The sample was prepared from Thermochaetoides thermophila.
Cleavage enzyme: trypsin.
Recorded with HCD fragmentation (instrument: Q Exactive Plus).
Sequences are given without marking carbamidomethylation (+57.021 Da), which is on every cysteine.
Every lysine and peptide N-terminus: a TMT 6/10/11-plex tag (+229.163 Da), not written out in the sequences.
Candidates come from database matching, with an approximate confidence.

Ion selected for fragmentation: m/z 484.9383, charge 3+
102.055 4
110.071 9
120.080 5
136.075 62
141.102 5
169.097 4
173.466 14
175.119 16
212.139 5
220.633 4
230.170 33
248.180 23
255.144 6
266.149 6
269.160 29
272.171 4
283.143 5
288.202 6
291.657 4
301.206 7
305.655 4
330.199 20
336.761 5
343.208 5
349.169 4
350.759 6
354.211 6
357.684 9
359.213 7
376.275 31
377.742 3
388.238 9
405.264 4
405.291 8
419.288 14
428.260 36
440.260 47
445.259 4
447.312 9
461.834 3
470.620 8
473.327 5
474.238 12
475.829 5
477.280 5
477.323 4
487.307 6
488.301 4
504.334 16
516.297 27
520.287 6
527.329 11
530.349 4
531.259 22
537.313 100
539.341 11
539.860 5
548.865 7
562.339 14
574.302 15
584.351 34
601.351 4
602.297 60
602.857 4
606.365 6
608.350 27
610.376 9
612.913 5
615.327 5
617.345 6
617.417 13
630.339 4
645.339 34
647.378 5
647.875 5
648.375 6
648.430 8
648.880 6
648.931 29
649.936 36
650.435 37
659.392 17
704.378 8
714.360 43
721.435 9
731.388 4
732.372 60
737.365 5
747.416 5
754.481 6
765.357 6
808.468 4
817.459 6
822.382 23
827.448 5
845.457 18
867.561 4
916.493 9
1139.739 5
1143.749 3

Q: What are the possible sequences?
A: ASQESLAPPAPR
How sure: 99%

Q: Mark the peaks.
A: y1 = 175.119, y2 = 272.171, y3 = 343.208, y4 = 440.260, y4²⁺ = 220.633, y5 = 537.313, y5²⁺ = 269.160, y6 = 608.350, y7 = 721.435, y8 = 808.468, b1 = 301.206, b2 = 388.238, b3 = 516.297, b4 = 645.339, b5 = 732.372, b6 = 845.457, b7 = 916.493, y2-NH3 = 255.144, y5-NH3 = 520.287, b5-H2O = 714.360, b6-H2O = 827.448, a3 = 488.301, a4 = 617.345, a5 = 704.378, a6 = 817.459, internal APP = 266.149, E immonium = 102.055, intact tag = 230.170

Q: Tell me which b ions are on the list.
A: b1, b2, b3, b4, b5, b6 and b7.

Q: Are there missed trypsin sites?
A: None were missed.

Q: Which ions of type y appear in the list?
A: y1, y2, y3, y4, y5, y6, y7 and y8.